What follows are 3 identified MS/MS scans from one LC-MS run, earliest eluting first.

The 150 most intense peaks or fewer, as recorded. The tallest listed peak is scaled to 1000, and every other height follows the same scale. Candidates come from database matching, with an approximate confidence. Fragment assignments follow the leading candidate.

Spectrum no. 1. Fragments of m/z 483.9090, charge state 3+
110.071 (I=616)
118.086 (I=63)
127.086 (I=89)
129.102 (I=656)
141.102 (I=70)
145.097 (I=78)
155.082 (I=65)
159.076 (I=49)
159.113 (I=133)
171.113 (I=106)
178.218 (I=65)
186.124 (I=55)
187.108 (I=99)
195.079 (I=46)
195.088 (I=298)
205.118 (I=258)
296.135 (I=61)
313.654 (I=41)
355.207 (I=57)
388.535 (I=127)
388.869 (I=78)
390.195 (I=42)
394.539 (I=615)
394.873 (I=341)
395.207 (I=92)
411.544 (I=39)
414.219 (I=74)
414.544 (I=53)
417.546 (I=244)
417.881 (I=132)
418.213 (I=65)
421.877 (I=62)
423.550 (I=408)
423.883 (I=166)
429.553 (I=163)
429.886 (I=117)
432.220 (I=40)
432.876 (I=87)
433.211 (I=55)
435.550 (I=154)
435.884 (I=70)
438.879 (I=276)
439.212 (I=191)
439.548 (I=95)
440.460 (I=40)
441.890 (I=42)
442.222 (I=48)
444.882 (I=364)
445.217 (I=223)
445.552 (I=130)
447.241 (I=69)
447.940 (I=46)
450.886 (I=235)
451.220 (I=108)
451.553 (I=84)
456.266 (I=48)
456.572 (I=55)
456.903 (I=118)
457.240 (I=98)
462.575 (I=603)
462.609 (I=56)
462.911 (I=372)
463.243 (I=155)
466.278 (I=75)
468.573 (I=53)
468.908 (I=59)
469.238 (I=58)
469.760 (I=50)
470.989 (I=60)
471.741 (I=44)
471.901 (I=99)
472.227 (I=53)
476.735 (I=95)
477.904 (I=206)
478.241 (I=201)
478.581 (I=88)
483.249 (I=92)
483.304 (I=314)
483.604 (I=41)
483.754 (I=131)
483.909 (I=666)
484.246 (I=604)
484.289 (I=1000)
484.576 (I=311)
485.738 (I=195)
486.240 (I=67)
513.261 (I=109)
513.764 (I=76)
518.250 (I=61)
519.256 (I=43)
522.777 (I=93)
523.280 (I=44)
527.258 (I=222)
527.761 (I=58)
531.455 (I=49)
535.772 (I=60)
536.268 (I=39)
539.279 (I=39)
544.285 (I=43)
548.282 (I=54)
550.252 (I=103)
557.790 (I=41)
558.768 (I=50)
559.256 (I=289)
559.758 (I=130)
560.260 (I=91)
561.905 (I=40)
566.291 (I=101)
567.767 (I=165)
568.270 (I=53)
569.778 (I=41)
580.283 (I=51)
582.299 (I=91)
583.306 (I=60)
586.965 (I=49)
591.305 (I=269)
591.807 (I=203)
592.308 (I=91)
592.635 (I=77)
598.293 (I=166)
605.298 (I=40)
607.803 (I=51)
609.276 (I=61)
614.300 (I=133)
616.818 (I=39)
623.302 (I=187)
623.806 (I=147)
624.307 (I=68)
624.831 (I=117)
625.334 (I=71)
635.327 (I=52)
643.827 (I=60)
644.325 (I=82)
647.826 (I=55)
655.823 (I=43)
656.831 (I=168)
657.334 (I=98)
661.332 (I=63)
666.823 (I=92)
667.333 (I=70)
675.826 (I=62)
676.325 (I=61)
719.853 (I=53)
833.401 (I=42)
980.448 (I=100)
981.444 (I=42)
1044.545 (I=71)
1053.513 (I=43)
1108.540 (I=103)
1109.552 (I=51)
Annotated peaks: 110.071 -> immonium H, 118.086 -> y1, 187.108 -> y2-H2O, 195.088 -> b2, 205.118 -> y2, 296.135 -> b3, 313.654 -> b6++, 390.195 -> b8-NH3++, 432.220 -> TSSR internal, 442.222 -> b9++, 462.575 -> parent-CH4SO+++, 462.911 -> parent-CH4SO+++ isotope, 463.243 -> parent-CH4SO+++ 2nd isotope, 476.735 -> b10-H2O++, 477.904 -> parent-H2O+++, 478.241 -> parent-H2O+++ isotope, 483.909 -> parent+++, 484.246 -> parent+++ isotope, 485.738 -> b10++, 486.240 -> b10++ isotope, 550.252 -> y5-NH3, 559.256 -> b11++, 559.758 -> b11++ isotope, 560.260 -> b11++ 2nd isotope, 609.276 -> b6-NH3, 614.300 -> b12-H2O++, 623.302 -> b12++, 623.806 -> b12++ isotope, 624.307 -> b12++ 2nd isotope, 624.831 -> y13-CH4SO++, 625.334 -> y13-CH4SO++ isotope, 647.826 -> y13-H2O++, 656.831 -> y13++, 657.334 -> y13++ isotope, 666.823 -> b13++, 1053.513 -> b11-CH4SO
Best hit: HGTSSRIGSSM[+15.9949]KSV [0.99]
Theoretical neutral mass: 1448.7042 Da
Source protein: Carbamoyl-phosphate synthase [ammonia], mitochondrial (CPS1, P31327)
Measured neutral mass: 1448.705 Da
Order not fixed by the main ion series: S4-R6, I7-S9

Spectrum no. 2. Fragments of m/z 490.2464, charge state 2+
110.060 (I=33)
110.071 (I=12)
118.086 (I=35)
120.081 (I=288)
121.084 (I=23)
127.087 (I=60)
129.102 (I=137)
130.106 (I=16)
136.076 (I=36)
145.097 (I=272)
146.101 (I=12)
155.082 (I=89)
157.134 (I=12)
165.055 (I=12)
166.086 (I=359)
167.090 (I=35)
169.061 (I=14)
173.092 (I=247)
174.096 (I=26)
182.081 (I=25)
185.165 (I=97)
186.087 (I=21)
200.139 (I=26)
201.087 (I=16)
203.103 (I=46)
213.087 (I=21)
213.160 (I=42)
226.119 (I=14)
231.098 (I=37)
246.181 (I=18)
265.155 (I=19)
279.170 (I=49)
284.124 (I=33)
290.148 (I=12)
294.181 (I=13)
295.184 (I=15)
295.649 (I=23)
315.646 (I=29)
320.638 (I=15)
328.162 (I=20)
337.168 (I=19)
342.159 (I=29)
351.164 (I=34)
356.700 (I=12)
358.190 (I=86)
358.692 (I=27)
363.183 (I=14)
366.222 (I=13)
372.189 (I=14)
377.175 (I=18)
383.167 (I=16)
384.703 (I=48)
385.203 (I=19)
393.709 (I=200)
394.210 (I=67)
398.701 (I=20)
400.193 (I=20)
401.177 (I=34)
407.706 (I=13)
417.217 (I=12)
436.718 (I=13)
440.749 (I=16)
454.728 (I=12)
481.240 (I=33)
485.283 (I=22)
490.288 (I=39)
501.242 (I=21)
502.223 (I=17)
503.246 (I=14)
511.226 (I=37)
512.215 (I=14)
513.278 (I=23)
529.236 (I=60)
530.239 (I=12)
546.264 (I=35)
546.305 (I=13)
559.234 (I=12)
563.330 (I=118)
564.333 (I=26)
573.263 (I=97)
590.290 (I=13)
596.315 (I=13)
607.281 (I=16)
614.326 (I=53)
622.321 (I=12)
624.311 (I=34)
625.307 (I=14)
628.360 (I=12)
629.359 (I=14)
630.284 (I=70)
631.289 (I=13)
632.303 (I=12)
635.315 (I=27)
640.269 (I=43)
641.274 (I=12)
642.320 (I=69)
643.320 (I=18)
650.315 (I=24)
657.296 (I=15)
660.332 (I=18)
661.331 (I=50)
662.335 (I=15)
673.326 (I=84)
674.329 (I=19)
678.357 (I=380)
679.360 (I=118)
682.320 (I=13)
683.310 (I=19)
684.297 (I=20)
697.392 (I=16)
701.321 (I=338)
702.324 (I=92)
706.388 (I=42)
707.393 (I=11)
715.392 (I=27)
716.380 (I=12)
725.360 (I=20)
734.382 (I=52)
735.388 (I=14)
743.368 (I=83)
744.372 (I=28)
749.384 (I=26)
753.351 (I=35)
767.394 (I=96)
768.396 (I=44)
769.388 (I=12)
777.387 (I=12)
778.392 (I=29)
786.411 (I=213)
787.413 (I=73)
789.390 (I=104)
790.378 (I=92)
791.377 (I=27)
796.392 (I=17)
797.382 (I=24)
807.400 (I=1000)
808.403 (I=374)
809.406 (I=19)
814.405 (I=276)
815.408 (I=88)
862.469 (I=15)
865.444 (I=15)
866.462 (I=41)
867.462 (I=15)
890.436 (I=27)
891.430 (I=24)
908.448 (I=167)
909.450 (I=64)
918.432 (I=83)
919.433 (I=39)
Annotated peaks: 120.081 -> immonium F, 121.084 -> immonium F isotope, 145.097 -> a2, 146.101 -> a2 isotope, 155.082 -> b2-H2O, 166.086 -> y1, 167.090 -> y1 isotope, 173.092 -> b2, 174.096 -> b2 isotope, 203.103 -> TE-CO internal, 213.087 -> TE-H2O internal, 231.098 -> TE internal, 279.170 -> y2, 284.124 -> b3-H2O, 342.159 -> b6-H2O++, 351.164 -> b6++, 383.167 -> EDR-H2O internal, 398.701 -> b7-H2O++, 400.193 -> DRQ internal, 401.177 -> EDR internal, 407.706 -> b7++, 454.728 -> y7++, 481.240 -> parent-H2O++, 502.223 -> TEDR internal, 513.278 -> DRQL internal, 529.236 -> EDRQ internal, 530.239 -> EDRQ internal isotope, 546.305 -> y4-NH3, 563.330 -> y4, 564.333 -> y4 isotope, 573.263 -> b5, 661.331 -> y5-NH3, 662.335 -> y5-NH3 isotope, 673.326 -> a6, 674.329 -> a6 isotope, 678.357 -> y5, 679.360 -> y5 isotope, 683.310 -> b6-H2O, 684.297 -> b6-NH3, 701.321 -> b6, 702.324 -> b6 isotope, 786.411 -> a7, 787.413 -> a7 isotope, 789.390 -> y6-H2O, 790.378 -> y6-NH3, 791.377 -> y6-NH3 isotope, 796.392 -> b7-H2O, 797.382 -> b7-NH3, 807.400 -> y6, 808.403 -> y6 isotope, 809.406 -> y6 2nd isotope, 814.405 -> b7, 815.408 -> b7 isotope, 890.436 -> y7-H2O, 908.448 -> y7, 909.450 -> y7 isotope
Best hit: ATEDRQLF [0.99]
Theoretical neutral mass: 978.4771 Da
Source protein: Carbamoyl-phosphate synthase [ammonia], mitochondrial (CPS1, P31327)
Measured neutral mass: 978.478 Da
Order not fixed by the main ion series: none

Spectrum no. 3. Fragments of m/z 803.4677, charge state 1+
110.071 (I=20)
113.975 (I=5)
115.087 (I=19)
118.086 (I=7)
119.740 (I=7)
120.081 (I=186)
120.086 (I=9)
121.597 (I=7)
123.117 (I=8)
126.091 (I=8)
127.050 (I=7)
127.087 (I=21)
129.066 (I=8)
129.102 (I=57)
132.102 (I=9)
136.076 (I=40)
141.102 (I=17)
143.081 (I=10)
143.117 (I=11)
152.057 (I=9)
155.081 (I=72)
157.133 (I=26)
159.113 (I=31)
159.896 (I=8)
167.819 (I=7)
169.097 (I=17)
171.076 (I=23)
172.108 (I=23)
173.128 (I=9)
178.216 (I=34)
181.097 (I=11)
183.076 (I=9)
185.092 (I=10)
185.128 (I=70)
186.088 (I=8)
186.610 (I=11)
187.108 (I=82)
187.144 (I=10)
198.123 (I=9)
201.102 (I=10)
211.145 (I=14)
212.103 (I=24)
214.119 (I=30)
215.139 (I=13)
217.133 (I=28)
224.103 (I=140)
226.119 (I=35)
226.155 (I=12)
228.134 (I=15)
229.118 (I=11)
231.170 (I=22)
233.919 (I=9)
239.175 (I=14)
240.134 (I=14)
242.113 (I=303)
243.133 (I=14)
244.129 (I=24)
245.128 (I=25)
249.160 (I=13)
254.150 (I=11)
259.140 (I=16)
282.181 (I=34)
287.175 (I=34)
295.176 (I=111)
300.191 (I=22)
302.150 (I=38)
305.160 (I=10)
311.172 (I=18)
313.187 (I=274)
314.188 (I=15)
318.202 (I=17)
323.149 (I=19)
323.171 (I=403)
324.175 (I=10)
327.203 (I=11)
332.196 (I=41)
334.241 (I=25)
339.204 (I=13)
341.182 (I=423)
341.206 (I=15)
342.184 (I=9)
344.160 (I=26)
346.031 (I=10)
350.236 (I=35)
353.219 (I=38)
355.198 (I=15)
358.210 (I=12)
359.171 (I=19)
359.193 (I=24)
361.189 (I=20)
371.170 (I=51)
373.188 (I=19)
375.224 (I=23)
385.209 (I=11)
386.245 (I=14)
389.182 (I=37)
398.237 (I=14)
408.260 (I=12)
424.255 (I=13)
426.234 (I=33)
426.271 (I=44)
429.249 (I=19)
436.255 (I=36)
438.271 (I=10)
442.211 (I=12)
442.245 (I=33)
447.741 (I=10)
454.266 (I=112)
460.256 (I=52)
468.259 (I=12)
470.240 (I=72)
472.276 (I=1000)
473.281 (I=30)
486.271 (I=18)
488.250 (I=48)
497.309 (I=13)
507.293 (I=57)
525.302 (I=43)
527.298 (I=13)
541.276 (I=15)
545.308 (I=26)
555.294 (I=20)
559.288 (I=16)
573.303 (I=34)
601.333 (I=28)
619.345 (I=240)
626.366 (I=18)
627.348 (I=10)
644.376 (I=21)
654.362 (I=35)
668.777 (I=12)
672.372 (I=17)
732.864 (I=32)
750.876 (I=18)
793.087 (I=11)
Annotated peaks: 120.081 -> immonium F, 132.102 -> y1, 157.133 -> a2, 185.128 -> b2, 224.103 -> PGS-H2O internal, 226.119 -> GSV-H2O internal, 231.170 -> y2, 242.113 -> PGS internal, 244.129 -> GSV internal, 300.191 -> y3-H2O, 302.150 -> FPG internal, 318.202 -> y3, 332.196 -> b3, 341.182 -> PGSV internal, 342.184 -> PGSV internal isotope, 373.188 -> AFPG internal, 375.224 -> y4, 389.182 -> FPGS internal, 429.249 -> b4, 454.266 -> y5-H2O, 468.259 -> b5-H2O, 472.276 -> y5, 473.281 -> y5 isotope, 486.271 -> b5, 545.308 -> a6, 555.294 -> b6-H2O, 573.303 -> b6, 601.333 -> y6-H2O, 619.345 -> y6, 644.376 -> a7, 654.362 -> b7-H2O, 672.372 -> b7
Best hit: LAFPGSVL [0.99]
Theoretical neutral mass: 802.4589 Da
Source protein: Phospholipid-transporting ATPase ABCA1 (ABCA1, O95477)
Measured neutral mass: 802.460 Da
Order not fixed by the main ion series: L1-A2

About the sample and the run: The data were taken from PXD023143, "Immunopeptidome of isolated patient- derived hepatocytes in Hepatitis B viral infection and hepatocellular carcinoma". Sample: Homo sapiens. The sample: extract: HLA-I bound peptides (immunoprecipitation). Protease: none. The mass spectrometer used was Orbitrap Fusion Lumos, with HCD as the fragmentation method.